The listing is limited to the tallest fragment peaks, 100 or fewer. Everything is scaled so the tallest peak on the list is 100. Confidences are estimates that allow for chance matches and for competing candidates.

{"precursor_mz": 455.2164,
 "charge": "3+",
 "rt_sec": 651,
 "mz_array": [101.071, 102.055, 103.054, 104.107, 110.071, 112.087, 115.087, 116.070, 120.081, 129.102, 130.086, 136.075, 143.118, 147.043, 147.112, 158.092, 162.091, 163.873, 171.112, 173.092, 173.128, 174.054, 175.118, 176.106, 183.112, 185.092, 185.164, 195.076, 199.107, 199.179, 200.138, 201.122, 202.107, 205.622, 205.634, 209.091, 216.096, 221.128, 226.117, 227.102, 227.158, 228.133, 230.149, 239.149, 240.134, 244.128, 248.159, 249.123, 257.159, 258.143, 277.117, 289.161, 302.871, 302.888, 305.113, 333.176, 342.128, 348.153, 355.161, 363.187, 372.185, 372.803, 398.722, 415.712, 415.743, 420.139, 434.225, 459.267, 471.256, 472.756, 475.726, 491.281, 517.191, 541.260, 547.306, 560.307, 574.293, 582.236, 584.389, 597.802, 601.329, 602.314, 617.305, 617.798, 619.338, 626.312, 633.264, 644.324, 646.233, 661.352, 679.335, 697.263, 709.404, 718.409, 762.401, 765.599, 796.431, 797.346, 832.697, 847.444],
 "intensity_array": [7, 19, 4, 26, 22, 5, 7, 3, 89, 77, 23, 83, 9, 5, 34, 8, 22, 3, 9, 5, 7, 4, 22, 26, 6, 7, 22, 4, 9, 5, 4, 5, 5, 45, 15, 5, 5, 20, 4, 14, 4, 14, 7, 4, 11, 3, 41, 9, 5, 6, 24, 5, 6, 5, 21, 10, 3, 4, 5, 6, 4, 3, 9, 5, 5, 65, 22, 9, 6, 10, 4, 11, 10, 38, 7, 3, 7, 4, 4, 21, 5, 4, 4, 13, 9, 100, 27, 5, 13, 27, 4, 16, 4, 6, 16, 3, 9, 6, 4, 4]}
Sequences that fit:
1. (+26.02)-YDDPEVQKDTK: 0.90
Modified residues: an acetaldehyde adduct on the N-terminus
Theoretical neutral mass: 1362.6303 Da
Matched intensity: 37%
Backbone bonds with an ion: 9 of 10
Protein match: Stress-70 protein, mitochondrial (Hspa9, P38647)
Protein's organism: Mus musculus
Measured neutral mass: 1362.627 Da
Interpreted peaks:
m/z 147.112: y1
m/z 248.159: y2
m/z 363.187: y3
m/z 491.281: y4
m/z 619.338: y5
m/z 718.409: y6
m/z 847.444: y7
m/z 472.756: y8++
m/z 305.113: b2
m/z 420.139: b3
m/z 517.191: b4
m/z 646.233: b5
m/z 129.102: y1-H2O
m/z 130.086: y1-NH3
m/z 230.149: y2-H2O
m/z 116.070: y2-NH3++
m/z 173.092: y3-H2O++
m/z 601.329: y5-H2O
m/z 602.314: y5-NH3
m/z 415.712: y7-NH3++
m/z 162.091: a1
m/z 277.117: a2
m/z 342.128: DPE internal
m/z 372.185: QKD internal
m/z 471.256: VQKD internal
m/z 101.071: Q immonium
m/z 102.055: E immonium
m/z 136.075: Y immonium

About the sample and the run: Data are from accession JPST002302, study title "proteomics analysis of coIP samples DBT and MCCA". Species: Mus musculus. Recorded for this sample: treatment: anti-MCCA antibody pull-down. Digested with trypsin. The spectra come from Q Exactive, and fragmentation was by HCD.